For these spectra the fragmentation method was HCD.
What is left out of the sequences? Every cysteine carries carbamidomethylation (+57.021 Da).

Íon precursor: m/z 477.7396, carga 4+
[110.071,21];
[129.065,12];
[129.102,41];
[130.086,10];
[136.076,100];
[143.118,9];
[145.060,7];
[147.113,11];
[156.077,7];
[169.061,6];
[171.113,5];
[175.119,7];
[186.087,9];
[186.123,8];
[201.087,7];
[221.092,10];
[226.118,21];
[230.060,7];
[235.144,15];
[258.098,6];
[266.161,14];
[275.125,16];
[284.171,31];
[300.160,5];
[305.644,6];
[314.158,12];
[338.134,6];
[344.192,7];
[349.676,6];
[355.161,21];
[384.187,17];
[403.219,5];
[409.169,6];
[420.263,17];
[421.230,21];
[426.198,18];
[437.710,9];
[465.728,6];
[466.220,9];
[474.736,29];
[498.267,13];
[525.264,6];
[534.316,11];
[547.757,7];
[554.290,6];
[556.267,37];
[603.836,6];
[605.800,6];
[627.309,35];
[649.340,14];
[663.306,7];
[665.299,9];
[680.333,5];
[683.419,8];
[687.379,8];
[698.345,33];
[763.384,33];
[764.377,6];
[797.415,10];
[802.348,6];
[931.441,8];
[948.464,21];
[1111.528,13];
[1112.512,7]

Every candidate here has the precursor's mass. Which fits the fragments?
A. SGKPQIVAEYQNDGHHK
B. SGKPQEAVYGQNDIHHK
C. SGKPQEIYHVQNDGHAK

SGKPQEAVYGQNDIHHK, listed as B. Number of matched b and y ions: 5 for A, 18 for B and 5 for C.

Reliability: 0.99
Identified fragments: 110.071 (H immonium) | 129.102 (y1-H2O) | 130.086 (y1-NH3) | 136.076 (Y immonium) | 143.118 (internal AV-CO) | 145.060 (b2) | 147.113 (y1) | 171.113 (internal AV) | 186.087 (internal GQ) | 186.123 (internal GK) | 201.087 (internal EA) | 221.092 (internal YG) | 226.118 (internal PQ) | 266.161 (y2-H2O) | 275.125 (internal HH) | 284.171 (y2) | 305.644 (b6-NH3++) | 314.158 (b6++) | 349.676 (b7++) | 355.161 (internal PQE) | 403.219 (y3-H2O) | 421.230 (y3) | 426.198 (internal PQEA) | 437.710 (y7-NH3++) | 465.728 (y8-H2O++) | 466.220 (y8-NH3++) | 474.736 (y8++) | 498.267 (b5) | 525.264 (internal PQEAV) | 534.316 (y4) | 547.757 (y9-NH3++) | 556.267 (y9++) | 605.800 (y10++) | 627.309 (b6) | 649.340 (y5) | 680.333 (b7-H2O) | 698.345 (b7) | 763.384 (y6) | 797.415 (b8) | 931.441 (y8-NH3) | 948.464 (y8) | 1111.528 (y9)